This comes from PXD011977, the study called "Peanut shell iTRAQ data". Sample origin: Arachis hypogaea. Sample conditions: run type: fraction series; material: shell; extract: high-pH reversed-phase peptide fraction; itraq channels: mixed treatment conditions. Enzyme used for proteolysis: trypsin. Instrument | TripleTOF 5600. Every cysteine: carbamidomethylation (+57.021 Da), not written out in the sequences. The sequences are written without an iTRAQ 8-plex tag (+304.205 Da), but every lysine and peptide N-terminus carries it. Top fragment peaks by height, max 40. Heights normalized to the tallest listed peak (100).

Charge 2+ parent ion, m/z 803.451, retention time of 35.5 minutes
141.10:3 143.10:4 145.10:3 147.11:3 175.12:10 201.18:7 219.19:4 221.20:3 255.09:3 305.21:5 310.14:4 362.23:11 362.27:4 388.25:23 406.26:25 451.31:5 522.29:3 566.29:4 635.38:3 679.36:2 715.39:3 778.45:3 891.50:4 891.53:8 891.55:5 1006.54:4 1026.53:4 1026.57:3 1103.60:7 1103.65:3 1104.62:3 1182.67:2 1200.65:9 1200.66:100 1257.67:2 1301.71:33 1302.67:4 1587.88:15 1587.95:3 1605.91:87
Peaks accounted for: 175.12 y1, 566.29 y4, 778.45 y6, 891.53 y7, 1006.54 y8, 1103.60 y9, 1200.66 y10, 406.26 b1, 715.39 b4, 1182.67 y10-H2O, 1605.91 parent, 310.14 int. PPD, 522.29 int. PPDIV, 305.21 tag ion
Likeliest peptide: TPPDIVLYLDR [confident, 99%]
Formula: C67[13C]7H120N17[15N]O21
Monoisotopic mass: 1604.9081 Da
Intensity explained: 61%
Order not shown by the fragments: V6-L7, Y8-D10